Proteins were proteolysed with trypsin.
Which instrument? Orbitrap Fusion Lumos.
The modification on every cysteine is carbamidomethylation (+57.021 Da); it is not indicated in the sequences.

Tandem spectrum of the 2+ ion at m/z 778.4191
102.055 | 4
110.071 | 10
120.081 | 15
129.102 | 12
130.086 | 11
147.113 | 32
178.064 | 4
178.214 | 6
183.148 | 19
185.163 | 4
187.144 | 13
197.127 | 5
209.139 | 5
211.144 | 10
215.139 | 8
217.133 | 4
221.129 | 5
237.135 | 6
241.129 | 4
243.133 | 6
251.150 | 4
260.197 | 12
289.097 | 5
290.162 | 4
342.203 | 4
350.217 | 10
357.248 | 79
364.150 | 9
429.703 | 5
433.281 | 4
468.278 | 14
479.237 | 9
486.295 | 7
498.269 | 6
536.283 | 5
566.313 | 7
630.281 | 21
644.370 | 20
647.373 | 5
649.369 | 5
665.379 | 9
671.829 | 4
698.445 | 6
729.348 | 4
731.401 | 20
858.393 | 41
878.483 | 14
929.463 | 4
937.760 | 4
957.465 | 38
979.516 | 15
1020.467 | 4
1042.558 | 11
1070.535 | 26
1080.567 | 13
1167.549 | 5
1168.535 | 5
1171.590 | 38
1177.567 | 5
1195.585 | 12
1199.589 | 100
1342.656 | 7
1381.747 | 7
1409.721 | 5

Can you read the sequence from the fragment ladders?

The neutral mass is 1554.824 Da for the 2+ precursor at m/z 778.4191.

y series, read from the C-terminus, starting from water plus a proton (19.018):
y1 147.113: +128.095 = K
y2 260.197: +113.084 = L/I
y3 357.248: +97.051 = P
y4 486.295: +129.047 = E
y6 698.445: +212.150 = possibly L/I + V (order not shown)
From the end of the y ladder to the whole peptide (MH+): 857.39 = a gap of unknown composition

b ions read from the N-terminal end; the starting point is a proton (1.007):
b ion 630.281: +629.274 = a gap of unknown composition
b ion 729.348: +99.067 = V
b ion 858.393: +129.045 = E
b ion 957.465: +99.072 = V
b ion 1070.535: +113.070 = L/I
b ion 1199.589: +129.054 = E
b ion 1409.721: +210.132 = possibly L/I + P (order not shown)
Step from the final b ion to the whole peptide (MH+ - H2O): 128.10 = K

Putting the steps together: [629.274 Da]VEVLEPLK. This is not a full sequence. I and L are not distinguished.

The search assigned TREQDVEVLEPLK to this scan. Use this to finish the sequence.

629.274 = TREQD (calculated 629.277)
The whole peptide comes to 1554.825 Da, against 1554.824 measured.

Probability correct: 99%
Matched peaks: 102.055 is immonium E, 129.102 is y1-18, 130.086 is y1-17, 147.113 is y1, 183.148 is internal PL-28, 211.144 is internal PL, 215.139 is internal LE-28, 241.129 is b2-17, 243.133 is internal LE, 260.197 is y2, 342.203 is internal EVL, 357.248 is y3, 429.703 is b7^2, 468.278 is y4-18, 479.237 is b8^2, 486.295 is y4, 630.281 is b5, 698.445 is y6, 729.348 is b6, 858.393 is b7, 929.463 is a8, 957.465 is b8, 1042.558 is a9, 1070.535 is b9, 1171.590 is a10, 1199.589 is b10, 1409.721 is b12